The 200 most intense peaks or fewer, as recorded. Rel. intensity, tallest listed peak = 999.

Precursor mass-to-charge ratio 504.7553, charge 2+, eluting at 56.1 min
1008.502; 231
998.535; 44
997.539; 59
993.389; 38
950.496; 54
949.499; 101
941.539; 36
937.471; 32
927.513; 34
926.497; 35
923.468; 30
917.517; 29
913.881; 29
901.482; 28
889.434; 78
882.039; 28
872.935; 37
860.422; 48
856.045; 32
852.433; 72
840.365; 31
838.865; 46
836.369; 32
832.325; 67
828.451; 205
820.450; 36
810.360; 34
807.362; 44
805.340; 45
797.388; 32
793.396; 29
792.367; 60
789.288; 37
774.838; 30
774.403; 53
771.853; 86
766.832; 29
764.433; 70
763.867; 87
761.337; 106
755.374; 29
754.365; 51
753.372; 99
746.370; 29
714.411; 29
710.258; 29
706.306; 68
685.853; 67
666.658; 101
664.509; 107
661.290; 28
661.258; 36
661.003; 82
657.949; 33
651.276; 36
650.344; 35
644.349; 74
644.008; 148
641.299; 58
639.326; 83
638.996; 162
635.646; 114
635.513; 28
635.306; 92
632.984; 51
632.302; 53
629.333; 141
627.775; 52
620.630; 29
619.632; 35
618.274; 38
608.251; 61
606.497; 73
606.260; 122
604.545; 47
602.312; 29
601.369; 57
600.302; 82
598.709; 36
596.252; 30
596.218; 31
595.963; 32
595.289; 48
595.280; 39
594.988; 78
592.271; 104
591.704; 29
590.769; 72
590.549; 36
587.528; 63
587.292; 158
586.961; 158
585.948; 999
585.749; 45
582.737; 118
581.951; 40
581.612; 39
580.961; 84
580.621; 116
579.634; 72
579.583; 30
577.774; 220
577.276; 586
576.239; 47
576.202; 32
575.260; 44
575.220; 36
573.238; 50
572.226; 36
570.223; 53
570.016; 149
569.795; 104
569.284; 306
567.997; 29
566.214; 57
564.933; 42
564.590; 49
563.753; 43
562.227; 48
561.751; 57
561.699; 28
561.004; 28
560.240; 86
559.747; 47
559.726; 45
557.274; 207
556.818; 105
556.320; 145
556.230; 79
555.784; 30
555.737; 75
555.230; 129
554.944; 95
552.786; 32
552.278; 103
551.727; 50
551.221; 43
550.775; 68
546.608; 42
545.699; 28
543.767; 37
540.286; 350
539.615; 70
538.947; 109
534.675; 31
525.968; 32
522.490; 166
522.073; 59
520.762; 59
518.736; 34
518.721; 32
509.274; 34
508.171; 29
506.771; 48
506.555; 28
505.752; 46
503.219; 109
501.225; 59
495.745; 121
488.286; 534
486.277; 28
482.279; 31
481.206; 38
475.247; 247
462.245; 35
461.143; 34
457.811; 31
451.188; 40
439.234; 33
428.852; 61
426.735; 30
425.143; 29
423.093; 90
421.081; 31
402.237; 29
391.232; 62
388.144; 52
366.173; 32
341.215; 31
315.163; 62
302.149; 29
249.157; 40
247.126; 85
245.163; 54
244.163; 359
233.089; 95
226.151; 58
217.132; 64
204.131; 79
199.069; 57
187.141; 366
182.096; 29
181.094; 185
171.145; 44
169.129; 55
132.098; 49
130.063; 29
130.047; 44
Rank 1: EDYLPFPK
Assignment confidence: 90%
Close rivals: none
Molecular formula: C49H69N9O14
Monoisotopic mass: 1007.4964 Da
Mass error: -0.3 ppm
Share of listed intensity explained: 10%
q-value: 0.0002
Protein: Nucleoside-diphosphate-sugar epimerase (CPM_0417, A0A1N5T3K4)
Location: 168-175
Assigned peaks: 244.16 y2 +PK | 391.23 y3 +F | 488.29 y4 +P | 601.37 y5 +L | 764.43 y6 +Y | 618.27 b5 | 495.75 parent-H2O^2+ | 1008.50 parent | 245.16 y2 iso1

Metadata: organism=Cuniculiplasma divulgatum. Digested with trypsin.